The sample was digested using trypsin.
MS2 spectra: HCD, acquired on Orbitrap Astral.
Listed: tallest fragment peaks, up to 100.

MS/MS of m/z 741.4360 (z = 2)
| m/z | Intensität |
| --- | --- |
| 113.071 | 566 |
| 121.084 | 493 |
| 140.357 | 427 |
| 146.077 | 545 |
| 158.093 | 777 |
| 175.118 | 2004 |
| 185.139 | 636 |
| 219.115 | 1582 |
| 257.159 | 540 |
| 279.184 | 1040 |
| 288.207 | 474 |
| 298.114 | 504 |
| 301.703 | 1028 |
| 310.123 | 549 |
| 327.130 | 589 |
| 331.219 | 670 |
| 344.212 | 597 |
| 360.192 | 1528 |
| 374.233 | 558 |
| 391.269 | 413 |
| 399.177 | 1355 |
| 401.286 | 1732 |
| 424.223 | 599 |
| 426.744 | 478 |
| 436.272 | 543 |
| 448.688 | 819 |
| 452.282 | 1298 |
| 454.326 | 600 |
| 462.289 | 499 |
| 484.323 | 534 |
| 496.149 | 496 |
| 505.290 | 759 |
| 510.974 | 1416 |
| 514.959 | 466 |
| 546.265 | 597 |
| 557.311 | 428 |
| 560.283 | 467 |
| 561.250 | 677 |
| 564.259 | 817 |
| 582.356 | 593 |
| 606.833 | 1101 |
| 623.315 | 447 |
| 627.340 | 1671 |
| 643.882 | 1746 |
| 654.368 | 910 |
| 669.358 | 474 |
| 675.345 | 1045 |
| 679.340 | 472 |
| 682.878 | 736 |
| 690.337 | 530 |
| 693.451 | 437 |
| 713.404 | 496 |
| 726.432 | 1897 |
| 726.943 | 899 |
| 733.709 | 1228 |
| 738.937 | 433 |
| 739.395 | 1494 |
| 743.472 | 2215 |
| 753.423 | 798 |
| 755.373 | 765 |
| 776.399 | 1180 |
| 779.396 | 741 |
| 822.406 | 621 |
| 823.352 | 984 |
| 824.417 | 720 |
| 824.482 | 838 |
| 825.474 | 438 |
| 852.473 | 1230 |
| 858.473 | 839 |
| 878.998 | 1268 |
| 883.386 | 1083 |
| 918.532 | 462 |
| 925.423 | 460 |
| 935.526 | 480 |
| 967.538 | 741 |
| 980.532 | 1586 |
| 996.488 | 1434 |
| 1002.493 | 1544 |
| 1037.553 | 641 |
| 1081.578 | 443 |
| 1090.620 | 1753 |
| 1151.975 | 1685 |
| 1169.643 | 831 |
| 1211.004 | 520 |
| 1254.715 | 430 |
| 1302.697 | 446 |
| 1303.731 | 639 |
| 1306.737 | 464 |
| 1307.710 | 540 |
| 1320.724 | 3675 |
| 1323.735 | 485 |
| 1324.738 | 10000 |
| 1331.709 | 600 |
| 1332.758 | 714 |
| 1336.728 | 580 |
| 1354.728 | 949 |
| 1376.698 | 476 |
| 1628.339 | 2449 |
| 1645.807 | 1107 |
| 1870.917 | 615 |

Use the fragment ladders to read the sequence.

The precursor's neutral mass is 1480.857 Da, given m/z 741.4360 and charge 2+.

The y series is read from the C-terminus and starts from water plus a proton (19.018):
y1 175.118: +156.100 = R
y3 401.286: +226.168 = maybe L/I + L/I
y? 743.472: +342.186 = a gap consistent with R + W
y? 1090.620: +347.148 = unidentified residues
Gap from the last y ion to MH+: 391.24 = S with the terminal +304.21

For the b series, read from the N-terminus and start from a proton (1.007):
b? 739.395: +738.388 = unidentified residues
b? 852.473: +113.078 = L/I
b? 980.532: +128.059 = Q
b? 1081.578: +101.046 = T
Gap between the last b ion and the whole peptide (MH+, less water): 382.28 = unidentified residues

The steps fix (+304.21)-S[347.148 Da]LQT[226.168 Da]R, where a mass stands for residues that they leave open. L stands for leucine or isoleucine, which have the same mass.

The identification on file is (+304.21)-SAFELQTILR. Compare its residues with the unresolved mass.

The gap of 347.148 is AFE, calculated 347.148.
The gap of 226.168 is IL, calculated 226.168.
Peptide mass: 1480.857 Da (calculated).

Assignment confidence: 99%
Identified fragments: 743.47 -> y6+ | 175.12 -> y1+ | 1090.62 -> y9+ | 401.29 -> y3+ | 980.53 -> b6+ | 739.40 -> b4+ | 852.47 -> b5+ | 824.48 -> a5+ | 158.09 -> y1-NH3+ | 582.36 -> a3+ | 484.32 -> y4-H2O+ | 1081.58 -> b7+